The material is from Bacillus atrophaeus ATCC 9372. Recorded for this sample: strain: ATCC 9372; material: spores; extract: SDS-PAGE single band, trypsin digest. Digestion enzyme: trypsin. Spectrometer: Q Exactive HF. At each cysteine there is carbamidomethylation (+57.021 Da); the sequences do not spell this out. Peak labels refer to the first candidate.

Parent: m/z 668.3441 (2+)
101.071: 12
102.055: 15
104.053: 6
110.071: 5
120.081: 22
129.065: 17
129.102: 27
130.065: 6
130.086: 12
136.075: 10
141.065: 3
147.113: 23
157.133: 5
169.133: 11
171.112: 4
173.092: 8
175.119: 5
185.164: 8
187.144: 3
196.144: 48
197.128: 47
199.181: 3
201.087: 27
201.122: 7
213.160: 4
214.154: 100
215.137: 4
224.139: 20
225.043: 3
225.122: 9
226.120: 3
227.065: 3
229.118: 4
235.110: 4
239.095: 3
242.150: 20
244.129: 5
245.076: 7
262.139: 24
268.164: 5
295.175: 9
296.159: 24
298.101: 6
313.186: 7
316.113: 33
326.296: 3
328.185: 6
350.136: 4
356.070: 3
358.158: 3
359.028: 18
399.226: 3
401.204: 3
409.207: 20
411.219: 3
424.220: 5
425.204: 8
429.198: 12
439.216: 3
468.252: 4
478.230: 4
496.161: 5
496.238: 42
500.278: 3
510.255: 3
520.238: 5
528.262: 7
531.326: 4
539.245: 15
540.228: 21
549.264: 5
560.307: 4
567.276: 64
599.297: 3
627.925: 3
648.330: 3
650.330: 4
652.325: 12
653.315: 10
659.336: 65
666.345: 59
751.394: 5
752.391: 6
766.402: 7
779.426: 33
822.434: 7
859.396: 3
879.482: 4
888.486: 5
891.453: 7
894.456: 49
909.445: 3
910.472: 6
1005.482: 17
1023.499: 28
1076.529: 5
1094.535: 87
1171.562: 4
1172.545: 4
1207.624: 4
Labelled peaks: 147.11 [y1] | 262.14 [y2] | 409.21 [y3] | 496.24 [y4] | 567.28 [y5] | 666.35 [y6] | 779.43 [y7] | 894.46 [y8] | 1023.50 [y9] | 1094.54 [y10] | 1207.62 [y11] | 242.15 [b2] | 313.19 [b3] | 129.10 [y1-H2O] | 130.09 [y1-NH3] | 244.13 [y2-H2O] | 478.23 [y4-H2O] | 549.26 [y5-H2O] | 648.33 [y6-H2O] | 439.22 [y8-NH3++] | 1005.48 [y9-H2O] | 1076.53 [y10-H2O] | 224.14 [b2-H2O] | 225.12 [b2-NH3] | 295.18 [b3-H2O] | 296.16 [b3-NH3] | 424.22 [b4-H2O] | 425.20 [b4-NH3] | 539.25 [b5-H2O] | 540.23 [b5-NH3] | 652.33 [b6-H2O] | 653.32 [b6-NH3] | 751.39 [b7-H2O] | 822.43 [b8-H2O] | 1171.56 [b11-H2O] | 1172.55 [b11-NH3] | 101.07 [a1] | 214.15 [a2] | 659.34 [p-H2O++] | 171.11 [int VA] | 173.09 [int AE-CO] | 185.16 [int IV-CO] | 201.09 [int AE] | 201.12 [int DI-CO] | 213.16 [int IV] | 227.07 [int ED-H2O] | 229.12 [int DI] | 245.08 [int ED] | 298.10 [int AED-H2O] | 316.11 [int AED] | 328.19 [int DIV] | 350.14 [int SFD] | 358.16 [int EDI] | 399.23 [int DIVA] | 429.20 [int IAED] | 102.06 [imm(E)] | 120.08 [imm(F)]
Putative peptide: QIAEDIVASFDK
Assignment confidence: 0.99
Runners-up: none
PTMs: none | Chemical formula: C59H94N14O21 | Calculated monoisotopic mass: 1334.6718 Da | Mass error: +1.4 ppm | Backbone bonds with an ion: 11 of 11 | Precursor neutral mass: 1334.674 Da | Residues whose order the peaks leave open: none